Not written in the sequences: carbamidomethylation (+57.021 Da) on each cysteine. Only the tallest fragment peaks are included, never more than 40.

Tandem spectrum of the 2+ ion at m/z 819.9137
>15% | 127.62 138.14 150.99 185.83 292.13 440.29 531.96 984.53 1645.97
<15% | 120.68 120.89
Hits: {"AYGLSYPSNM[Oxidation]VPPVK": 0.60}
Precursor neutral mass: 1637.813 Da
Peak annotations:
440.29  y4+
984.53  y9+
292.13  b3+ +AYG

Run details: The study's record names Spodoptera frugiperda and Trichoplusia ni. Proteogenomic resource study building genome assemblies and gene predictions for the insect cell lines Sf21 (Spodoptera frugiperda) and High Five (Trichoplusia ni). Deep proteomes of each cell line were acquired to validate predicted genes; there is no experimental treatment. Conditions of this sample: strain: High Five; material: cells; extract: tryptic peptides, high pH reversed-phase prefractionated; method: MaxQuant Andromeda peak list, HCD FTMS. The enzyme used for digestion was trypsin. Fragment m/z values are singly charged equivalents where a charge could be assigned, and as recorded otherwise.